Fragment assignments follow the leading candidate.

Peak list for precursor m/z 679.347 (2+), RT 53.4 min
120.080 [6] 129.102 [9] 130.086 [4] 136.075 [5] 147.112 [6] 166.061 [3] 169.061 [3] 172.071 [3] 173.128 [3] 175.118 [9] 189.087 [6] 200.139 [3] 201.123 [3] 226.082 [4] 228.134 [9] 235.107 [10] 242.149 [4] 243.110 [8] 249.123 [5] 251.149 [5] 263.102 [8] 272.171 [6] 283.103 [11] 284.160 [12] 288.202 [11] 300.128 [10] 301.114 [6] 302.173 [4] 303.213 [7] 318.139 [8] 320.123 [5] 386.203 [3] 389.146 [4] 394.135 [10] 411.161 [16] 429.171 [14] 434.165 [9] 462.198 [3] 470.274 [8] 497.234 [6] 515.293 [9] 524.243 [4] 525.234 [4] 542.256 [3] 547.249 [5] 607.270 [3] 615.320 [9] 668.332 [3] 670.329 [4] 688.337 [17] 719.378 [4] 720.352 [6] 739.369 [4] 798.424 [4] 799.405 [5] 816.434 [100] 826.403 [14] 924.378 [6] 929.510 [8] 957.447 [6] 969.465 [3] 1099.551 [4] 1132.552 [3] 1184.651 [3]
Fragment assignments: 816.434: y7 | 411.161: b4-H2O | 429.171: b4 | 283.103: b3-H2O | 300.128: int(GNQ) | 129.102: y1-H2O | 515.293: y4 | 243.110: int(NQ) | 929.510: y8 | 303.213: y2 | 147.112: y1 | 120.080: immonium F | 301.114: b3 | 799.405: y7-NH3 | 798.424: y7-H2O | 130.086: y1-NH3 | 524.243: b5-H2O | 670.329: int(PGFPDR) | 525.234: b5-NH3 | 719.378: y6 | 242.149: int(QI) | 169.061: b2-H2O | 172.071: int(GN) | 542.256: b5
Putative peptide: EGNQIPGFPDRK (99%)
Mods: none; Chemical formula: C59H92N18O19; Calculated mass: 1356.6786 Da; Intensity explained: 50%; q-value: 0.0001; From protein: Rab-like protein 3 (RABL3, Q5HYI8); Organism: Homo sapiens; Precursor neutral mass: 1356.679 Da

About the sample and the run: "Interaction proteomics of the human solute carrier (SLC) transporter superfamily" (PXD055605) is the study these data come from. The sample derives from Homo sapiens. Sample conditions: strain: HEK 293 Jump In T-REx; material: cells; genotype: overexpression of strep-HA-tagged SLC15A3; treatment: doxycycline induction; dose: 1 µg/mL doxycycline; time: 24 h induction; medium: high-glucose DMEM with 10% FBS; extract: StrepTactin affinity purification. Protein cleavage by trypsin. Precursors were fragmented using HCD; instrument: Q Exactive.